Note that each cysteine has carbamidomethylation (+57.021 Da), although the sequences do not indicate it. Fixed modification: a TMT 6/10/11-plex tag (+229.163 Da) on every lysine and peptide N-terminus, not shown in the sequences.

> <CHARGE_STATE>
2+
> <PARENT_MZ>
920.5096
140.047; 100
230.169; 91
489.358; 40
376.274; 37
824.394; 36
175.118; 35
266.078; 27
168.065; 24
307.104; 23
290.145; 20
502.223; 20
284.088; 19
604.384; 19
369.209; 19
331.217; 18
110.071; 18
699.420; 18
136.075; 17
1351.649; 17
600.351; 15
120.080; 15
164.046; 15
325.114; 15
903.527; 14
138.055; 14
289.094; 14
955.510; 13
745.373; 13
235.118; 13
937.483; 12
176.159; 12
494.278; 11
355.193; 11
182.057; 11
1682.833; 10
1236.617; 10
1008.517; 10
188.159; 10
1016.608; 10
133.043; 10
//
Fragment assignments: immonium Y = 136.075, intact tag = 230.169, b1+ = 331.217, y1+ = 376.274, y2+ = 489.358, b2+ = 494.278, y3+ = 604.384, b5+ = 824.394, y6+ = 903.527, b6+ = 937.483, b7+ = 1008.517, y7+ = 1016.608, b9+ = 1236.617, b10+ = 1351.649
Rank 1: TYQSDIALDDIK
Conf.: 0.99
Molecular formula: C76[13C]8H136N16[15N]2O27 | Calculated mass: 1839.0031 Da | Precursor error: +0.8 ppm | Cleavages seen: 8 of 11 | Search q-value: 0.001 | Source protein: MAM and LDL-receptor class A domain-containing protein (NEMVEDRAFT_v1g239043, A7RL31) | Protein's organism: Nematostella vectensis | Residues the ladder does not order: Q3-D5, L8-D9

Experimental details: The analysed material came from Nematostella vectensis. Recorded for this sample: material: decellularized mesoglea (extracellular matrix). The proteins had been digested by trypsin. Tandem mass spectra were obtained on Q Exactive.